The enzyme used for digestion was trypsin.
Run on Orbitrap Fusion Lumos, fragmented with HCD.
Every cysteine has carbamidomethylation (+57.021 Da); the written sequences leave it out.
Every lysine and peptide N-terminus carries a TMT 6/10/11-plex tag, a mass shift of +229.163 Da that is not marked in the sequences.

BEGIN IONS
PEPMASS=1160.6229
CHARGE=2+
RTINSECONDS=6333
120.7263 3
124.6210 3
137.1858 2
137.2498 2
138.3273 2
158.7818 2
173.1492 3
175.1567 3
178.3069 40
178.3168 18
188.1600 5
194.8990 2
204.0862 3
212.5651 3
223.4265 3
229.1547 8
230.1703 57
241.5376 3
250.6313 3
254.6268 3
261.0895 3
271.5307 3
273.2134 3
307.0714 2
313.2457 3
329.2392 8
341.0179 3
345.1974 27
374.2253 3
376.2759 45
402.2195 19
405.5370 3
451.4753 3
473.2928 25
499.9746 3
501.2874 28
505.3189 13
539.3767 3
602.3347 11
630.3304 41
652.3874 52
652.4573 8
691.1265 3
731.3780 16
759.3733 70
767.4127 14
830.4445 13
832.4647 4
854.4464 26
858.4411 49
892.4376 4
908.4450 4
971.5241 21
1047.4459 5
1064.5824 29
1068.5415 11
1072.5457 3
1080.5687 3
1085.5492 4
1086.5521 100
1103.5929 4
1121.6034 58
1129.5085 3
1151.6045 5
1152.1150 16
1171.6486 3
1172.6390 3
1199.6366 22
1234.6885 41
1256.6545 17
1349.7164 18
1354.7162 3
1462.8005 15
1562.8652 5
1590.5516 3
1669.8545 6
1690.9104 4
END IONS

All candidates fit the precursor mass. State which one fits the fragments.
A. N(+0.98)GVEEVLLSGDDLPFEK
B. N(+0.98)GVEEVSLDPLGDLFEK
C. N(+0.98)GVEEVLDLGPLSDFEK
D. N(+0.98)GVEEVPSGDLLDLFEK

It's C: N(+0.98)GVEEVLDLGPLSDFEK. Looking at matched b and y ions, we get 14 for A, 11 for B, 21 for C and 11 for D.

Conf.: secure, 99%
Assigned peaks: b8 (1086.55), b5 (759.37), y8 (1121.60), tag ion (230.17), y3 (652.39), b6 (858.44), y1 (376.28), y9 (1234.69), b4 (630.33), y7 (1064.58), b3 (501.29), b1 (345.20), y5 (854.45), a3 (473.29), b9 (1199.64), b7 (971.52), b2 (402.22), y10 (1349.72), b10 (1256.65), a5 (731.38), precursor-NH3^2+ (1152.12), y11 (1462.80), y4 (767.41), y2 (505.32), a6 (830.44), b8-H2O (1068.54), a4 (602.33), y8-H2O (1103.59), y13 (1690.91), a9 (1171.65), a2 (374.23)